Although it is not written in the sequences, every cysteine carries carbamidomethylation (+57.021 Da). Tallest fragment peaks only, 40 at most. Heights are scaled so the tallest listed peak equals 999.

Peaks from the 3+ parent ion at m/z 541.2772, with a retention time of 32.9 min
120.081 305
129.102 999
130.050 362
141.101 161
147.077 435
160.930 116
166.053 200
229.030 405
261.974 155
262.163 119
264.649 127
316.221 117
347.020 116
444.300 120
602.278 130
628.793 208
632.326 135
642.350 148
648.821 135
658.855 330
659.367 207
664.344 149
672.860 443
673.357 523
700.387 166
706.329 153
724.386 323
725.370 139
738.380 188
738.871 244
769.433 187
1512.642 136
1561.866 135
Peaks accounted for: y1 (147.077) | y6 (706.329) | b5++ (264.649) | b8 (769.433) | b13++ (672.860) | b14++ (738.380) | y1-NH3 (130.050) | y5-NH3 (602.278) | b13-NH3++ (664.344) | immonium F (120.081) | b13++ iso1 (673.357)
First choice: KARGDLGAFSRGQMQ (prob. 90%)
Formula: C67H112N24O21S
Error: -3.5 ppm
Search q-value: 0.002
Protein match: Peptidyl-prolyl cis-trans isomerase NIMA-interacting 1 (PIN1, Q13526)
Position in protein: 117-131
Species: Homo sapiens
Order not fixed by the main ion series: K1-D5, L6-A8, S10-Q13

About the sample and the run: Organism: Homo sapiens. The proteins underwent Lys-N digestion. Instrument = Orbitrap Eclipse; fragmentation = HCD.